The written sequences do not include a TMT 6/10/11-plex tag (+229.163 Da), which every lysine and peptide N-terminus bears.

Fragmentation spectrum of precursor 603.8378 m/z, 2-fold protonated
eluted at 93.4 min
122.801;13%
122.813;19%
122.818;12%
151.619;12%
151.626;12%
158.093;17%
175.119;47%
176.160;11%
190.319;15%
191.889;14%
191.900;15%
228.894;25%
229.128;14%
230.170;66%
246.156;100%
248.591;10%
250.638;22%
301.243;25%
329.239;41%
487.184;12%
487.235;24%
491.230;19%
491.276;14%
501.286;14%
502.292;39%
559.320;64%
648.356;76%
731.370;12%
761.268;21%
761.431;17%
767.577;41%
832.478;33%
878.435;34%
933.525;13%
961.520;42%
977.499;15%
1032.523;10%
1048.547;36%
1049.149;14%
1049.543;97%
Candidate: VFGDIAEAR - confident
Elemental formula: C51[13C]4H88N13[15N]O16; Precursor mass error: +0.3 ppm; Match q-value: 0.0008; Protein match: LemA family protein (BWR10_12740, A0A0D6U787); Species: Lacticaseibacillus rhamnosus
Ion assignments:
ion	m/z
y1-NH3	158.09
y1	175.12
y2-NH3	229.13
whole tag	230.17
y2	246.16
a1	301.24
b1	329.24
y5	559.32
b4	648.36
y7	731.37
b6	832.48
y8	878.44
a7	933.53
b7	961.52

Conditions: Taxonomy: Lacticaseibacillus rhamnosus. Vesicles lysed in 8 M urea, reduced with DTT, alkylated with iodoacetamide, trypsin digested, C18 desalted, TMT 6-plex labelled and pooled; nano-LC on PepMap C18 50 cm, 180 min gradient, Orbitrap Exploris 480. The enzyme used for digestion was trypsin. Acquired with HCD fragmentation.